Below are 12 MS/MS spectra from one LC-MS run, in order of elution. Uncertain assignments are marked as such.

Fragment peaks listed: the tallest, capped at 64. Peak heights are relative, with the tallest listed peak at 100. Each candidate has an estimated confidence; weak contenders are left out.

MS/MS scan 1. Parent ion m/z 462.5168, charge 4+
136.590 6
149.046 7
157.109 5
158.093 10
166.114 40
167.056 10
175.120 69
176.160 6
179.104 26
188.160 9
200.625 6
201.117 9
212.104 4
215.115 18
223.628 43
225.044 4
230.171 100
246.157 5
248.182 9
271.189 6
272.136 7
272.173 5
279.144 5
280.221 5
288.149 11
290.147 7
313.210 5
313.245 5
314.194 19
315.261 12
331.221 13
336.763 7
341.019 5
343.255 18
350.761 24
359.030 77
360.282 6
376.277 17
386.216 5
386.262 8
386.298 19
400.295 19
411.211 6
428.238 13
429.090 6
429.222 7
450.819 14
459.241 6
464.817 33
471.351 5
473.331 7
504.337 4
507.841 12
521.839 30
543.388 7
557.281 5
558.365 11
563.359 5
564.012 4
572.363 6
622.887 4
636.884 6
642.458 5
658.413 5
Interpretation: (+229.16)-IK(+229.16)VENTEEN(+0.98)RR
How sure: high
Runners-up: nothing close
Protein's organism: Mus musculus; Residues the ladder does not order: none
Peaks accounted for: 157.109: y1-18; 158.093: y1-17; 166.114: y2^2+; 175.120: y1; 215.115: y3-17^2+; 223.628: y3^2+; 230.171: intact tag; 272.136: internal-N(+0.98)R; 279.144: y4-18^2+; 288.149: y4^2+; 313.210: y2-18; 314.194: y2-17; 315.261: a1; 331.221: y2; 343.255: b1; 350.761: b2^2+; 400.295: b3^2+; 428.238: y3-18; 429.222: y3-17; 464.817: b4^2+; 521.839: b5^2+; 557.281: y4-18; 563.359: b6-18^2+; 572.363: b6^2+; 636.884: b7^2+

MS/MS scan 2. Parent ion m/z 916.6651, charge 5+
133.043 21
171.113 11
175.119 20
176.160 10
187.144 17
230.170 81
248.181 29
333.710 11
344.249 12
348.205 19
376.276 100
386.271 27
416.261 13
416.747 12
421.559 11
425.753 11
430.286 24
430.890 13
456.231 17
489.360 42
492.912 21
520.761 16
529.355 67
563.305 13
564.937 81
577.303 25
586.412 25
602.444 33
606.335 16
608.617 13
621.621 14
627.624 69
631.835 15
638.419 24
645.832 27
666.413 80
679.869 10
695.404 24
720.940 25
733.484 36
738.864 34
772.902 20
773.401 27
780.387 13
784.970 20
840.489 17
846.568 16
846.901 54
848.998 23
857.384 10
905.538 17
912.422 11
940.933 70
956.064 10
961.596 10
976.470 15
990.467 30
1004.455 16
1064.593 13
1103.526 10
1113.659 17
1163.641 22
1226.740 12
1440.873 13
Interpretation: (+229.16)-RPPDAGGC(+57.02)LHADTDMGVLC(+57.02)PTGC(+57.02)TLQQTLLNQERPIK(+229.16) via the M+1 peak
How sure: very high
Runners-up: nothing close
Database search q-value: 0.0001; Protein's organism: Mus musculus; Residues the ladder does not order: P2-D4, A5-C8, A11-D12, T13-D14, L18-C19, P20-T21, G22-C23, T28-L29, N31-R34
Peaks accounted for: 133.043: imm. C(cam); 230.170: intact tag; 348.205: b4^2+; 376.276: y1; 386.271: b1; 430.890: b10^3+; 489.360: y2; 492.912: b12^3+; 520.761: b8^2+; 564.937: b14^3+; 577.303: b9^2+; 586.412: y3; 608.617: b15^3+; 627.624: b16^3+; 645.832: b10^2+; 695.404: b4; 720.940: y10^2+; 738.864: b12^2+; 780.387: b13-18^2+; 784.970: y11^2+; 840.489: y12-17^2+; 846.901: b14^2+; 848.998: y12^2+; 905.538: y13^2+; 912.422: b15^2+; 940.933: b16^2+; 956.064: y14^2+; 990.467: b17^2+; 1064.593: y16^2+; 1113.659: y7; 1163.641: y18^2+; 1226.740: y8; 1440.873: y10

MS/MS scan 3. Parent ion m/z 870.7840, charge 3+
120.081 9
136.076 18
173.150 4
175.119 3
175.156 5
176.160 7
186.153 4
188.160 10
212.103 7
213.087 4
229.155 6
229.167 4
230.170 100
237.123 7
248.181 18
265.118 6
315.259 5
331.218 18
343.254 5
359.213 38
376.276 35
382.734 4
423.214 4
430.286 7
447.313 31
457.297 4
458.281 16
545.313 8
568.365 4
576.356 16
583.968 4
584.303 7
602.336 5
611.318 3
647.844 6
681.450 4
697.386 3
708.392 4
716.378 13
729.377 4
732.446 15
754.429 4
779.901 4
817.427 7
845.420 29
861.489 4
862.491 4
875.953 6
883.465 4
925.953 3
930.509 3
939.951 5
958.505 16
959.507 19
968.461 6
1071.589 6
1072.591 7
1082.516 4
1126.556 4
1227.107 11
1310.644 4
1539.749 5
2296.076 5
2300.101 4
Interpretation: (+229.16)-EVSGNELIQTYTYEGVEAK(+229.16), carrying a sodium ion in place of a proton (+21.982 Da) at an undetermined site
How sure: high
Runners-up: nothing close
Protein's organism: Mus musculus
Peaks accounted for: 136.076: imm. Y; 230.170: intact tag; 237.123: internal-TY-28; 265.118: internal-TY; 331.218: a1; 359.213: b1; 376.276: y1; 430.286: a2; 447.313: y2; 458.281: b2; 545.313: b3; 576.356: y3; 602.336: b4; 716.378: b5; 732.446: y5; 817.427: a6; 845.420: b6; 883.465: y6; 930.509: a7; 958.505: b7; 959.507: b7 isotope; 1071.589: b8; 1072.591: b8 isotope; 1310.644: y9; 1539.749: y11

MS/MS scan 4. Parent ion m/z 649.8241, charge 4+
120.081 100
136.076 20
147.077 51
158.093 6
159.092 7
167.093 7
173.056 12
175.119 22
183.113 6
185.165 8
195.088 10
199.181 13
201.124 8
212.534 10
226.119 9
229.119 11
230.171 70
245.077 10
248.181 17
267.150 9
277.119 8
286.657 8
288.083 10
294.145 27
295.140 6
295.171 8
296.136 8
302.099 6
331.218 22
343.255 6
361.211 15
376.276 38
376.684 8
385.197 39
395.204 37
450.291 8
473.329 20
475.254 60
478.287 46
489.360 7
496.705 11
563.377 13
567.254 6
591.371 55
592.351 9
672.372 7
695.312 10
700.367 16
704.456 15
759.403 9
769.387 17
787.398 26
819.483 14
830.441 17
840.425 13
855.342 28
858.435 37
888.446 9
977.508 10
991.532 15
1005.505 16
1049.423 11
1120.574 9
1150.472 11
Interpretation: (+229.16)-TFLLDGDEVIITGHC(+57.02)QGDGYR via the M+1 peak
How sure: very high
Runners-up: nothing close
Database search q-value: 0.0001; Protein's organism: Mus musculus; Residues the ladder does not order: G6-D7, V9-I11, G17-D18, G19-Y20
Peaks accounted for: 120.081: imm. F; 136.076: imm. Y; 158.093: y1-17; 175.119: y1; 230.171: intact tag; 288.083: internal-DGD; 296.136: internal-TGH; 302.099: internal-GDE; 331.218: b1; 395.204: y3; 450.291: a2; 478.287: b2; 496.705: y8^2+; 563.377: a3; 567.254: y5; 591.371: b3; 695.312: y6; 704.456: b4; 819.483: b5; 855.342: y7; 991.532: b7; 1049.423: y9; 1120.574: b8; 1150.472: y10

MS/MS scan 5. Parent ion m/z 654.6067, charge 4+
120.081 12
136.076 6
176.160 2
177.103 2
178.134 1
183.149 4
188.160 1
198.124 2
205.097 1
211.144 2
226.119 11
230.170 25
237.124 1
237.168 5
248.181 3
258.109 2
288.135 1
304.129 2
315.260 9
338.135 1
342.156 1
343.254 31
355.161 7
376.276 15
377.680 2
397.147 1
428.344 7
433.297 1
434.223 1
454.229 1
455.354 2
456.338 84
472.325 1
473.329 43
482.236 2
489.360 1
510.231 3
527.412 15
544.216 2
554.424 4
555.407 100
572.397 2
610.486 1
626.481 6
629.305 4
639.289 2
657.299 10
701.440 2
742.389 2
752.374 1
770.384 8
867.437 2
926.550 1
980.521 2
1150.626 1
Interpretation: LSDGHFIPILGFGTYAPQEVPK(+229.16)
How sure: very high
Runners-up: nothing close
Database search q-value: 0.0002; Protein's organism: Mus musculus; Residues the ladder does not order: L1-H5, L10-G11, F12-A16, P17-Q18
Peaks accounted for: 120.081: imm. F; 136.076: imm. Y; 230.170: intact tag; 237.168: y2^2+; 342.156: internal-GHF; 355.161: b4-18; 376.276: y1; 397.147: internal-SDGH; 434.223: b8^2+; 454.229: internal-PQEV; 473.329: y2; 482.236: a5; 510.231: b5; 572.397: y3; 629.305: a6; 639.289: b6-18; 657.299: b6; 701.440: y4; 742.389: a7; 752.374: b7-18; 770.384: b7; 867.437: b8; 926.550: y6; 980.521: b9; 1150.626: b11

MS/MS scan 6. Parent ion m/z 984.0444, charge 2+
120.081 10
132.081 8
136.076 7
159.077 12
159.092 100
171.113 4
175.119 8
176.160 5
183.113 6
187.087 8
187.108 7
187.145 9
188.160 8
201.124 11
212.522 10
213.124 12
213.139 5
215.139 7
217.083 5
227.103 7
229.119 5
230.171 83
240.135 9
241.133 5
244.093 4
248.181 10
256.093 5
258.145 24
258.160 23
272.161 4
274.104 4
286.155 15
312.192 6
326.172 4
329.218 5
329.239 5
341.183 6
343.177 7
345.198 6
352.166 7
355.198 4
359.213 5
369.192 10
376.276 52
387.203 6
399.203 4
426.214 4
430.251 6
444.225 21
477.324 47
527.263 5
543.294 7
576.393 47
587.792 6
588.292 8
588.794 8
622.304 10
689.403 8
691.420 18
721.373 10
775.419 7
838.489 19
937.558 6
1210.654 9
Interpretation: TGVWVTLGSEVFDVTK(+229.16)
How sure: high
Runners-up: nothing close
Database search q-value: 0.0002; Protein's organism: Mus musculus; Residues the ladder does not order: T1-G2, T6-L7, G8-E10
Peaks accounted for: 120.081: imm. F; 159.077: b2; 159.092: imm. W; 171.113: internal-LG; 183.113: internal-VT-18; 187.145: internal-TL-28; 201.124: internal-VT; 215.139: internal-TL; 217.083: internal-SE; 229.119: internal-EV; 230.171: intact tag; 240.135: b3-18; 256.093: internal-GSE-18; 258.145: b3; 258.160: internal-VW-28; 272.161: internal-TLG; 274.104: internal-GSE; 286.155: internal-VW; 343.177: internal-GVW; 369.192: internal-WVT-18; 376.276: y1; 387.203: internal-WVT; 426.214: b4-18; 444.225: b4; 477.324: y2; 543.294: b5; 576.393: y3; 691.420: y4; 838.489: y5; 937.558: y6; 1210.654: y9

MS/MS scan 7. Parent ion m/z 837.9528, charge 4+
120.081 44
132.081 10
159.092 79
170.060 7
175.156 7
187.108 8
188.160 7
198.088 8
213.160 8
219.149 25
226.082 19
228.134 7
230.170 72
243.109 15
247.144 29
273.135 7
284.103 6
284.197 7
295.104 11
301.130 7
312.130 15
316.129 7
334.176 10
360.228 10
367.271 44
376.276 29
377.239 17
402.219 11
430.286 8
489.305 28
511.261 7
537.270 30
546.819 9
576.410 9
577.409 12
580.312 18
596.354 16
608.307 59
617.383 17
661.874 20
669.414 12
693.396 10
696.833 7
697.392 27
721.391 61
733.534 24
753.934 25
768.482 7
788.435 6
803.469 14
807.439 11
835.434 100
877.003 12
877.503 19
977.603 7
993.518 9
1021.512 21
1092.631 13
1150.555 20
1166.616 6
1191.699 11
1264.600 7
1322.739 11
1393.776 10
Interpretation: (+229.16)-FC(+57.02)ALNW(+15.99)ENQSVFVLAMVDEDK(+229.16)K(+229.16) via the M+2 peak
How sure: moderate
Runners-up: (+229.16)-FC(+57.02)ALNWENQSVFVLAM(+15.99)VDEDK(+229.16)K(+229.16) via the M+2 peak (very low)
Protein's organism: Mus musculus
Peaks accounted for for the first candidate: 120.081: imm. F; 159.092: imm. W; 187.108: internal-SV; 213.160: internal-VL; 219.149: internal-VF-28; 228.134: internal-LN; 230.170: intact tag; 243.109: internal-NQ; 247.144: internal-VF; 284.197: internal-VLA; 334.176: internal-SVF; 360.228: internal-FVL; 367.271: y2^2+; 376.276: y1; 377.239: b1; 489.305: y4^2+; 537.270: b2; 546.819: y5^2+; 580.312: a3; 596.354: y6^2+; 608.307: b3; 661.874: y7^2+; 693.396: a4; 697.392: y8^2+; 721.391: b4; 733.534: y2; 753.934: y9^2+; 803.469: y10^2+; 807.439: a5; 835.434: b5; 877.003: y11^2+; 877.503: y11^2+ isotope; 977.603: y4; 1092.631: y5; 1191.699: y6; 1322.739: y7; 1393.776: y8

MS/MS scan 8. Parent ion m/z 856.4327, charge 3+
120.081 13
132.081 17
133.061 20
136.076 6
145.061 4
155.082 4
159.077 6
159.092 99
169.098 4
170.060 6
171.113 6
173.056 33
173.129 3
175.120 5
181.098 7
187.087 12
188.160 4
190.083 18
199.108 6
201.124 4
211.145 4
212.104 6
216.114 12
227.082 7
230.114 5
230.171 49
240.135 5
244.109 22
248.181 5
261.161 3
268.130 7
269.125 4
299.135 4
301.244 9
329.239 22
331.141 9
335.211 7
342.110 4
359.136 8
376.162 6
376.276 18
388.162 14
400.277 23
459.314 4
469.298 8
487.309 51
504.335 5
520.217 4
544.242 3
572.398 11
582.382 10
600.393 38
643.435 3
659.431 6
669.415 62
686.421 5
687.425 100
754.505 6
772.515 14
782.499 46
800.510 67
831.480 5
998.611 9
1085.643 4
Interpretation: (+229.16)-LGISSLIREAM(+15.99)SAYN(+0.98)SHEEGR via the M+1 peak
How sure: very low
Runners-up: (+229.16)-LGISSLIREAM(+15.99)SAYNSHEEGR via the M+2 peak (very low)
Peaks accounted for for the first candidate: 136.076: imm. Y; 175.120: y1; 181.098: y3^2+; 230.171: intact tag; 400.277: b2; 572.398: a4; 582.382: b4-18; 600.393: b4; 659.431: a5; 669.415: b5-18; 687.425: b5; 772.515: a6; 782.499: b6-18; 800.510: b6

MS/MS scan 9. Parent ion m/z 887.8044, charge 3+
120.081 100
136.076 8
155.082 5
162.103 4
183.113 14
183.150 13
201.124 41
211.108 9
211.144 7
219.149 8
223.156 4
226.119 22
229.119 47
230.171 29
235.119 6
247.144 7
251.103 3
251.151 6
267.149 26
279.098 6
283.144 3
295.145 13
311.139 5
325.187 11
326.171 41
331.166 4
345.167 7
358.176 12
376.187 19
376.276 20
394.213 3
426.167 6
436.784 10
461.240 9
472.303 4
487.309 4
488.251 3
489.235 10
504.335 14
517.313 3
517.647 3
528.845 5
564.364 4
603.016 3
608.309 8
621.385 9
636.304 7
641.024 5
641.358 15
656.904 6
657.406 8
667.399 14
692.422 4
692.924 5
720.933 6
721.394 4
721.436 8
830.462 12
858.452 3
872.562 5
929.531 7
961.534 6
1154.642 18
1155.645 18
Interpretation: EVFFVPLDYFLHPQVYYQK(+229.16)
How sure: high
Runners-up: nothing close
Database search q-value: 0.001; Protein's organism: Mus musculus; Residues the ladder does not order: E1-V2, F4-H12, P13-Q14
Peaks accounted for: 120.081: imm. F; 136.076: imm. Y; 183.150: internal-PL-28; 201.124: a2; 211.108: b2-18; 211.144: internal-PL; 219.149: internal-VF-28; 223.156: internal-LH-28; 226.119: internal-PQ; 229.119: b2; 230.171: intact tag; 235.119: internal-HP; 247.144: internal-VF; 251.103: internal-DY-28; 251.151: internal-LH; 267.149: internal-FF-28; 279.098: internal-DY; 283.144: internal-YF-28; 295.145: internal-FF; 311.139: internal-YF; 325.187: internal-PQV; 326.171: internal-PLD; 358.176: b3-18; 376.187: b3; 376.276: y1; 394.213: internal-VFF; 426.167: internal-DYF; 487.309: y2-17; 488.251: internal-PQVY; 489.235: internal-PLDY; 504.335: y2; 636.304: internal-PLDYF; 667.399: y3; 830.462: y4; 929.531: y5; 1154.642: y7; 1155.645: y7 isotope

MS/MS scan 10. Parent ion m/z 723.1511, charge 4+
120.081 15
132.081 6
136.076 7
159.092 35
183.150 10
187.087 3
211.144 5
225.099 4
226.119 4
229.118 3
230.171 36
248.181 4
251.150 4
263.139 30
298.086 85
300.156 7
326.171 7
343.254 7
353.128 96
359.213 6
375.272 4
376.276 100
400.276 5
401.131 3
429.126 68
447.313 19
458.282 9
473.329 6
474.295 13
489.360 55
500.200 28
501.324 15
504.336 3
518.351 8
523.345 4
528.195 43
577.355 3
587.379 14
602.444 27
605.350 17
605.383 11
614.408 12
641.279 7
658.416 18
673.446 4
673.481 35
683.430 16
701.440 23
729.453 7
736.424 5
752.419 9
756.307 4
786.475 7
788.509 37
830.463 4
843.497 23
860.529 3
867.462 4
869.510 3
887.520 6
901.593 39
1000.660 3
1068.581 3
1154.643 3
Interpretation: (+229.16)-GLTLSWIGDGNNILHSIMMSAAK(+229.16) via the M+2 peak
How sure: high
Runners-up: nothing close
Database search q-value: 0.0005; Protein's organism: Mus musculus; Residues the ladder does not order: G1-L2, I7-I17
Peaks accounted for: 159.092: imm. W; 230.171: intact tag; 376.276: y1; 400.276: b2; 447.313: y2; 473.329: a3; 501.324: b3; 518.351: y3; 605.383: y4; 614.408: b4; 673.446: a5; 683.430: b5-18; 701.440: b5; 736.424: y5; 867.462: y6; 869.510: b6-18; 887.520: b6; 1154.643: b9-18

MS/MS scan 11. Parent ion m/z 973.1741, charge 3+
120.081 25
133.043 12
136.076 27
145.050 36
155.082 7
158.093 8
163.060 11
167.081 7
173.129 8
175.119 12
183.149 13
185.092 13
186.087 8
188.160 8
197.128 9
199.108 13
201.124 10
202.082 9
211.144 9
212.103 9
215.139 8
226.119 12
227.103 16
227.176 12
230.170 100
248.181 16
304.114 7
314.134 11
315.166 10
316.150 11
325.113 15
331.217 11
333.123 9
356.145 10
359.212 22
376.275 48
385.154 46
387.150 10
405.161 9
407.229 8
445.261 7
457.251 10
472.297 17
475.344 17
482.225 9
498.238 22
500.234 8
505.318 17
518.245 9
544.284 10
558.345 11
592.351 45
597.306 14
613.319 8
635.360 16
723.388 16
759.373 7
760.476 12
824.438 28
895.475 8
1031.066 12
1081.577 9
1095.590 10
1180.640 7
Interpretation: TTSDLLLVMSNLYSLNAGSLTMSEK(+229.16)
How sure: high
Runners-up: nothing close
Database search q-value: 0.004; Protein's organism: Mus musculus; Residues the ladder does not order: T1-D4, L6-A17, G18-L20
Peaks accounted for: 136.076: imm. Y; 185.092: b2-18; 230.170: intact tag; 304.114: internal-TSD; 315.166: internal-SNL; 316.150: internal-SDL; 333.123: internal-MSN; 376.275: y1; 387.150: b4-18; 405.161: b4; 500.234: b5-18; 505.318: y2; 518.245: b5; 592.351: y3; 613.319: b6-18; 723.388: y4; 824.438: y5; 1081.577: y8

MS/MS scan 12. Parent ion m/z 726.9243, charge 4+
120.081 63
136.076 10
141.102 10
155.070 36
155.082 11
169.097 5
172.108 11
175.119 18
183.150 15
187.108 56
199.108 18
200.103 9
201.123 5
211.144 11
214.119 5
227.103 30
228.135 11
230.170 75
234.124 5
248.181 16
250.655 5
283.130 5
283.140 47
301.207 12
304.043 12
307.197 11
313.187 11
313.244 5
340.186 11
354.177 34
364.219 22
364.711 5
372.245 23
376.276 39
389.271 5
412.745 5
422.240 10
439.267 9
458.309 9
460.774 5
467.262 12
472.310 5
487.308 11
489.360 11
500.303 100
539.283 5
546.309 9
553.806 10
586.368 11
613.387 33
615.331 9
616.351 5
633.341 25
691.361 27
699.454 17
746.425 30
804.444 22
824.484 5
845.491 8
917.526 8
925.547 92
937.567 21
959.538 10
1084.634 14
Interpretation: (+229.16)-AAQINPLFPGQALLDTVPEIQALVR via the M+1 peak
How sure: very high
Runners-up: nothing close
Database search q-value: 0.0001; Protein's organism: Mus musculus; Residues the ladder does not order: N5-P6, P9-V17, P18-E19, A22-V24
Peaks accounted for: 120.081: imm. F; 175.119: y1; 230.170: intact tag; 283.140: internal-PGQ; 301.207: b1; 313.187: internal-AQI; 340.186: internal-PEI; 354.177: internal-PGQA; 372.245: b2; 458.309: y4; 467.262: internal-PGQAL; 472.310: a3; 500.303: b3; 539.283: internal-PEIQA; 586.368: y5; 613.387: b4; 699.454: y6; 824.484: b6; 925.547: y8; 937.567: b7; 1084.634: b8

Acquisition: Organism(s): Mus musculus. Mice were colonized from birth with the minimal microbiota Oligo-MM with or without Extibacter muris and fed a low-fat or high-fat diet for eight weeks. Liver proteomes were measured by TMT-labelled untargeted proteomics to assess the effect of E. muris colonization. The sample: material: liver. Digestion: trypsin. Measured on Q Exactive HF.